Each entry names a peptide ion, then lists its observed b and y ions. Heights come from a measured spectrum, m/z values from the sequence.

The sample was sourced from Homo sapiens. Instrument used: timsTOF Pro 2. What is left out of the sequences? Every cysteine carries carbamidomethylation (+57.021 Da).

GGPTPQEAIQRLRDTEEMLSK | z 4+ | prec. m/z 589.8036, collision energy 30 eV
234.1448 / 51 y2
313.1506 / 41 b4
478.2694 / 18 y4
607.3120 / 46 y5
689.3614 / 80 y11^2
736.3546 / 79 y6
738.3417 / 71 b8
753.3907 / 76 y12^2
810.9263 / 100 b15^2
845.4512 / 42 y14^2
851.4258 / 72 b9
952.4292 / 64 y8
974.0018 / 57 y16^2
1022.5282 / 64 y17^2

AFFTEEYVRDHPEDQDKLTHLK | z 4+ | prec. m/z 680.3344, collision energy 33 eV
370.2449 / 80 y6^2
397.2558 / 25 y3
467.2289 / 58 b4
491.7876 / 75 y8^2
549.3011 / 45 y9^2
611.3875 / 43 y5
662.3488 / 77 y11^2
698.3200 / 73 b11^2
982.5680 / 100 y8
997.5081 / 61 y16^2
1097.5950 / 64 y9
1126.5508 / 38 y18^2
1177.0746 / 52 y19^2
1250.6088 / 30 y20^2

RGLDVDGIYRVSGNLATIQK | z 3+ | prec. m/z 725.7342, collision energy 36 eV
275.1714 / 46 y2
388.2554 / 72 y3
442.2408 / 41 b4
541.3093 / 33 b5
573.3067 / 66 b10^2
656.3362 / 63 b6
666.3569 / 43 b12^2
713.3577 / 17 b7
751.8892 / 56 b14^2
760.4332 / 100 y14^2
787.4672 / 44 y7
808.4312 / 59 b15^2
826.4418 / 38 b8
843.9497 / 91 b16^2
867.4809 / 54 y16^2
894.4736 / 60 b17^2
951.0156 / 73 b18^2
989.5051 / 74 b9
1010.0471 / 54 y19^2
1015.0449 / 66 b19^2

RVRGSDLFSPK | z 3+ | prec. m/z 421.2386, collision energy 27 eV
244.1656 / 66 y2
331.1976 / 70 y3
336.1828 / 81 b6^2
392.7249 / 100 b7^2
466.2591 / 54 b8^2
478.2660 / 50 y4
509.7751 / 52 b9^2
591.3501 / 54 y5
671.3583 / 34 b6

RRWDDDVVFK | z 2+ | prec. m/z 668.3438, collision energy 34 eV
294.1812 / 57 y2
393.2496 / 44 y3
492.3181 / 43 y4
499.2888 / 40 b3
607.3450 / 52 y5
614.3157 / 100 b4
722.3719 / 72 y6
729.3427 / 52 b5
844.3696 / 41 b6
943.4380 / 51 b7
1179.5793 / 56 y9